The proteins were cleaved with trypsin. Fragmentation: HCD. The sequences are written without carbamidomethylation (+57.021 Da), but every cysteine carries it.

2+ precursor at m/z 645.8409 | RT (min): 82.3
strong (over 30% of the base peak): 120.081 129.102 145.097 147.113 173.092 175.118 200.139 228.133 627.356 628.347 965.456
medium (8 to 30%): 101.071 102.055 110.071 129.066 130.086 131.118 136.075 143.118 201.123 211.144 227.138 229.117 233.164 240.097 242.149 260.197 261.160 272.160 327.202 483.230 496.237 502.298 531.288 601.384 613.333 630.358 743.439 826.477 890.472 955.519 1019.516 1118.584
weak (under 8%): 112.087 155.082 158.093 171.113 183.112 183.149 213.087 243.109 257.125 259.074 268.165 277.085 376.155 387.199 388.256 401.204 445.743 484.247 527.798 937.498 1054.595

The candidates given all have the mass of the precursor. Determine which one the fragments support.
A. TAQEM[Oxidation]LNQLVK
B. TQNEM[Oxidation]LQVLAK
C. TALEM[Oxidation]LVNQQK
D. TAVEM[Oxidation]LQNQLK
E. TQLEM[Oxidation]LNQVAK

Answer: D
b and y ions matched to peaks: 3 for A, 2 for B, 3 for C, 13 for D and 2 for E.

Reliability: very strong, 99%
Interpreted peaks:
173.092: b2
145.097: a2
129.102: y1-H2O
147.113: y1
743.439: y6
1019.516: y8
502.298: y4
890.472: y7
630.358: y5
101.071: imm. Q
955.519: y8-CH4SO
130.086: y1-NH3
260.197: y2
272.160: b3
826.477: y7-CH4SO
613.333: y5-NH3
1118.584: y9
102.055: imm. E
401.204: b4
484.247: internal LQNQ
376.155: internal VEM[Oxidation]
445.743: y7 2+
388.256: y3
155.082: b2-H2O